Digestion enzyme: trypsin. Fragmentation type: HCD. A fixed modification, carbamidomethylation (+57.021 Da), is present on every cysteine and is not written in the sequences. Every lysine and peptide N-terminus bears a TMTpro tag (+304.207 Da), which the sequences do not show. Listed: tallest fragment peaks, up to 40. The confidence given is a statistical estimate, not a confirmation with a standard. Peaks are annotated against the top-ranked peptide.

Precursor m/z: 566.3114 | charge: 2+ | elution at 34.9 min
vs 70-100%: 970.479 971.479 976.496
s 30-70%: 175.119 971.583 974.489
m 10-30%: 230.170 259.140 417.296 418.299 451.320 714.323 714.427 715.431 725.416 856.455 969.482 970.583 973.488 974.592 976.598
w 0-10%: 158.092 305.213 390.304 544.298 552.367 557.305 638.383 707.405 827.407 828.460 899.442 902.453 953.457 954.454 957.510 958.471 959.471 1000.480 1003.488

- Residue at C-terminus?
  R = arginine.

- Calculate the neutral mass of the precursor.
  1130.608 Da, from (m/z − 1.00728) × 2.

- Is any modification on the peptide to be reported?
  No, there is none to report.

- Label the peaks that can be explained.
  y_1 +R 175.119, y_6 714.323, b_1 +L 418.299, b_3 +GY 638.383, b_4 +S 725.416, b_5 +M 856.455, b_6 +T 957.510, y_1-17 158.092, y_2-17 259.140, b_4-18 707.405, a_1 390.304, a_5 828.460, p-18^2+ 557.305, tag ion 305.213

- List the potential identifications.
  LGYSMTR
Confidence: 98%

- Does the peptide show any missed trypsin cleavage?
  No missed cleavages.

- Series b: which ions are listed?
  b1, b3, b4, b5 and b6.

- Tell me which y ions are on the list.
  y1 and y6.